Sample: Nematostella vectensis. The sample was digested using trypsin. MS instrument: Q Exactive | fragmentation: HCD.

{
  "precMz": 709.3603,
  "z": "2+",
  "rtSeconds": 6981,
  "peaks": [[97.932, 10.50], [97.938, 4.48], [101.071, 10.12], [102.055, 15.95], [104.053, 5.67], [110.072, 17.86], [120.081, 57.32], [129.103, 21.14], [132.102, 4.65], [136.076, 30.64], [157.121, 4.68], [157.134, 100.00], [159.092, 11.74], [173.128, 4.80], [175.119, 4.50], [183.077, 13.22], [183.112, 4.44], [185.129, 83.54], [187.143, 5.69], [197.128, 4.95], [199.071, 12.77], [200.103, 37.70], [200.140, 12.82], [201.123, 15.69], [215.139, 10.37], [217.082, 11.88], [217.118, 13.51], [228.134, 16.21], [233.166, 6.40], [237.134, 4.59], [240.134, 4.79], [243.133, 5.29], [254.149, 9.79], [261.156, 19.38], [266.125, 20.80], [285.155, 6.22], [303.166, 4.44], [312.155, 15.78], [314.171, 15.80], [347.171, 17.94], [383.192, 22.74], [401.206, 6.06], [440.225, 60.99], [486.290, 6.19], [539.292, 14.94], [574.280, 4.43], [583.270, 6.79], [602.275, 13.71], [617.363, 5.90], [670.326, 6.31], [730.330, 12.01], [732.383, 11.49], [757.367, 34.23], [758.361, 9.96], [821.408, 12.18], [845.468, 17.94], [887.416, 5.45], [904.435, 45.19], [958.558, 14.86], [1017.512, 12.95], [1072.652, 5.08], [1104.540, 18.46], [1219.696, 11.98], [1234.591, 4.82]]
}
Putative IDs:
- ALESLFSMVHQGV: 99%
Modifications: none | Chemical formula: C63H100N16O19S | Precursor mass error: -0.8 ppm | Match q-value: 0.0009 | Protein: Dynein heavy chain, cytoplasmic (NEMVEDRAFT_v1g241316, A7RXA1) | Residues: 2454-2466 | Neutral mass: 1416.706 Da | Peptide ends: one end was not made by the enzyme
Identified fragments:
mz,ion
303.17,y3
440.23,y4
539.29,y5
670.33,y6
757.37,y7
904.44,y8
1017.51,y9
1104.54,y10
185.13,b2
314.17,b3
401.21,b4
285.16,y3-H2O
887.42,y8-NH3
383.19,b4-H2O
157.13,a2
173.13,int(SL-CO)
183.11,int(SL-H2O)
199.07,int(ES-H2O)
201.12,int(SL)
215.14,int(LE-CO)
217.08,int(ES)
237.13,int(VH)
243.13,int(LE)
266.13,int(HQ)
101.07,Q immonium
102.06,E immonium
104.05,M immonium
110.07,H immonium
120.08,F immonium